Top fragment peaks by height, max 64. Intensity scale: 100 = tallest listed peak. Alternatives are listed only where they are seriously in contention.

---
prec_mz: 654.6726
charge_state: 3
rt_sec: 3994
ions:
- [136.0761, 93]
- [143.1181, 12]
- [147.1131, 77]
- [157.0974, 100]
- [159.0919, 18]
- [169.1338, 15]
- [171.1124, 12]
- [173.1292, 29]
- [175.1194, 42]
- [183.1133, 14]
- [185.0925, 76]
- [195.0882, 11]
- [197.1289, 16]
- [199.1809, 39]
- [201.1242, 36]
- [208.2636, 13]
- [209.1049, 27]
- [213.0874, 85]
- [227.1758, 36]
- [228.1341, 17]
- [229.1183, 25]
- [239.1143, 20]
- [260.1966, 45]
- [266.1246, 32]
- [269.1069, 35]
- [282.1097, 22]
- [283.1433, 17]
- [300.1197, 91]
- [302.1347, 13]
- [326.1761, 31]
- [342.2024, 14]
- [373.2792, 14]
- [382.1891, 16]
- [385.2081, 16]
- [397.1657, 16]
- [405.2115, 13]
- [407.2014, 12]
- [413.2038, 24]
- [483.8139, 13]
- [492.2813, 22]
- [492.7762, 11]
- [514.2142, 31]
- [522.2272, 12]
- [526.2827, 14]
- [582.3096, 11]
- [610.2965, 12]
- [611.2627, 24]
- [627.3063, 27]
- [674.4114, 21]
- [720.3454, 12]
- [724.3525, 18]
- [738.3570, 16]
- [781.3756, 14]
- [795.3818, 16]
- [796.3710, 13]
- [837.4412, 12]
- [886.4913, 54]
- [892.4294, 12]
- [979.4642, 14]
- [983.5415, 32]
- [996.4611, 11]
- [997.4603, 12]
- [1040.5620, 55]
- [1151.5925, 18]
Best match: SPDLLMHQGPPDTAEIIK
Est. probability: 0.99
Cleavages seen: 11 of 17 | Protein's organism: Felis catus | Precursor neutral mass: 1960.996 Da | Order not shown by the fragments: S1-P2, M6-Q8, P11-D12, T13-E15
Assigned peaks: a2 157.0974; b3 300.1197; int. PD 213.0874; y1 147.1131; b2 185.0925; y10 1040.5620; y8 886.4913; y2 260.1966; int. LL-CO 199.1809; int. DL-CO 201.1242; int. LL 227.1758; int. MH 269.1069; y9 983.5415; int. HQ 266.1246; int. PDTAE 514.2142; int. DL 229.1183; b4 413.2038; y9++ 492.2813; b3-H2O 282.1097; y6 674.4114; y11-NH3 1151.5925; int. QGP 283.1433; a4 385.2081; int. MHQ 397.1657; int. LMH 382.1891; int. DLL 342.2024; b5 526.2827; y3 373.2792; b9 979.4642; int. TAE 302.1347

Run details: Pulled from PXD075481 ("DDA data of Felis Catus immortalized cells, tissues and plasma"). The sample was sourced from Felis catus. Resource study building a PeptideAtlas of the domestic cat proteome from immortalized feline cell lines, several tissues and serum using DDA proteomics. Tissues come from a single healthy cat, acquired as technical replicate runs; the aim is identification coverage, not comparison between groups. The sample: material: brain tissue; health: healthy. The proteins were cleaved with trypsin. Tandem mass spectra were obtained on Q Exactive HF by means of HCD fragmentation.